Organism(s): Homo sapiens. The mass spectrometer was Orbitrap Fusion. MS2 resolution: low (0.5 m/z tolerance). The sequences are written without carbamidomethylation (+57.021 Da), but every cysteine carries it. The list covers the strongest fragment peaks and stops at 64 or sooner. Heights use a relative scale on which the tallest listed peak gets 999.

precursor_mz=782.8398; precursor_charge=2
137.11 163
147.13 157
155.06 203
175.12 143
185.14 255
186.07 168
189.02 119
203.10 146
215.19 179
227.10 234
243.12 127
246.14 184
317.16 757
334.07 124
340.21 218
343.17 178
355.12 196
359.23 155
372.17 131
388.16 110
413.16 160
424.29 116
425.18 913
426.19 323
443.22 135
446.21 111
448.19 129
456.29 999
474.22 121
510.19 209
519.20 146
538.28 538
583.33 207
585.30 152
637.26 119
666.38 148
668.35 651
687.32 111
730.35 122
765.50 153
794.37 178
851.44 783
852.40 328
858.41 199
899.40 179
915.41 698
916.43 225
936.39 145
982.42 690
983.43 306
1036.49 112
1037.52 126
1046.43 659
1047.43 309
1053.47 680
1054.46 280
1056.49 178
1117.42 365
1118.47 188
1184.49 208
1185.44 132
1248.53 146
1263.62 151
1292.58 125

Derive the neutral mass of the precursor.
First m/z − 1.00728, then × 2: 1563.665 Da.

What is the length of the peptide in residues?
Number of residues: 15.

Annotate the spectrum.
185.14: y1 +R(+10.01) | 413.16: y3 +NN | 583.33: y5 +GI | 730.35: y6 +M(+15.99) | 858.41: y8 +GA | 915.41: y9 +G | 1046.43: y10 +M | 1117.42: y11 +A | 189.02: b2 +MG | 317.16: b3 +Q | 448.19: b4 +M | 519.20: b5 +A | 982.42: b10 | 1248.53: y12 or b13-H2O | 916.43: y9 isotope | 983.43: b10 isotope | 1047.43: y10 isotope | 1118.47: y11 isotope

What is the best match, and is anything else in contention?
{"MGQMAMGGAM(+15.99)GINNR(+10.01)": "high, 99%"}